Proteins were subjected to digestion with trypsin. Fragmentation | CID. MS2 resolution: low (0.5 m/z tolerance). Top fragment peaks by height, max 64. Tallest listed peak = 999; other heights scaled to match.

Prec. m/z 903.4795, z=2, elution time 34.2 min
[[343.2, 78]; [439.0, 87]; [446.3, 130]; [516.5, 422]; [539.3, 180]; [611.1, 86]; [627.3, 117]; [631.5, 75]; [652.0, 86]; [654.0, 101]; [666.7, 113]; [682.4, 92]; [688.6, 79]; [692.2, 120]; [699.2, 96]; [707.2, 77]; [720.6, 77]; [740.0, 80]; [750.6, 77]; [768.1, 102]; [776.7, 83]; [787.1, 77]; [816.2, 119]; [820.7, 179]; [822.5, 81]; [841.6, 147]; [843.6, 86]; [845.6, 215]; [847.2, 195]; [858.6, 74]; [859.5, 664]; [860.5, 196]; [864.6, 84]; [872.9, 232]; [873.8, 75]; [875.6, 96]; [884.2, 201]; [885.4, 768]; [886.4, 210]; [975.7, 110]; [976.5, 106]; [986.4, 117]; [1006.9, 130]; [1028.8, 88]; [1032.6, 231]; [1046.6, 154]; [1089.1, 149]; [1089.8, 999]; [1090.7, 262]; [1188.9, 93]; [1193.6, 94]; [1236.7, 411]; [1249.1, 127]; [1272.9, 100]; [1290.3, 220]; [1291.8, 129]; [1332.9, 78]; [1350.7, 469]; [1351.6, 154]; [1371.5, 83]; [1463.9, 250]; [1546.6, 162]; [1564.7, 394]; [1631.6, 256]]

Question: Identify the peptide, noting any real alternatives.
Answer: LKTLNFGGSQEDVIER - very high

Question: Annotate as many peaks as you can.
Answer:
ion	m/z
b3+	343.2
y4+	516.5
y5+	631.5
y15++	847.2
y8+	975.7
y9+	1032.6
b10+	1046.6
y10+	1089.8
y10+ iso1	1090.7
y11+	1236.7
y12-H2O+	1332.9
y12+	1350.7
y12+ iso1	1351.6
y13+	1463.9
y14+	1564.7

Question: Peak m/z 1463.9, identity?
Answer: m/z 1463.9: y13+, the last 13 residues (LNFGGSQEDVIER), charge 1+.

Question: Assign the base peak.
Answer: At m/z 1089.8: y10+, corresponding to the last 10 residues (GGSQEDVIER), charge 1+.